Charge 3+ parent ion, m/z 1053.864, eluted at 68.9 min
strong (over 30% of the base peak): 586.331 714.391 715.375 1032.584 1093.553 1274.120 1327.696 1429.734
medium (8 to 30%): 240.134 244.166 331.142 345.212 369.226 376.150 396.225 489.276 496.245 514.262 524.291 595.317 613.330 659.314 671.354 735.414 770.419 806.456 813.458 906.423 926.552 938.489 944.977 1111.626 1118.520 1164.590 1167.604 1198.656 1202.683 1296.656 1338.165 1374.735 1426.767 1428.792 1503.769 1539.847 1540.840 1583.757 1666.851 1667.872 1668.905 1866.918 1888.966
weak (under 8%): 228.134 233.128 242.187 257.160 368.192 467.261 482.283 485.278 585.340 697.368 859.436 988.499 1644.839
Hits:
#1 VGGASLGAPAAFGQSPFSQPPAAPHQNTFPPR (confidence 90%)
Chemical formula: C143H211N41O41 | Share of listed intensity explained: 38% | Backbone bonds with an ion: 10 of 31 | Source protein: Far upstream element (FUSE) binding protein 3 (Fubp3, Q3TIX6) | Protein positions: 425-456 | Taxon: Mus musculus | Neutral mass: 3158.570 Da | Stretches of unproven order: V1-L6, G7-A8, P9-Q14, P16-F17, S18-Q19, P20-A22, P24-H25, Q26-F29, P30-R32
Peak identities:
int. APA	240.134
y3	369.226
b6-H2O	467.261
b6	485.278
b7-H2O	524.291
a8	585.340
b8-H2O	595.317
b8	613.330
y13²⁺	715.375
y7	859.436
y17²⁺	944.977
y18²⁺	988.499
y9	1093.553
y10	1164.590
y24²⁺	1274.120
y26²⁺	1338.165
y13	1429.734
y15	1644.839
y17	1888.966

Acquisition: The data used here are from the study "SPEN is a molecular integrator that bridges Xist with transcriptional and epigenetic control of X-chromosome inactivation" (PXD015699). The analysed material came from Mus musculus. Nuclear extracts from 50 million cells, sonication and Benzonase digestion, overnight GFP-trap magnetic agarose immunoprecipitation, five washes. The sample: material: nuclear extract; extract: GFP-trap immunoprecipitate. The protease used was trypsin. Acquisition: HCD on Q Exactive HF-X.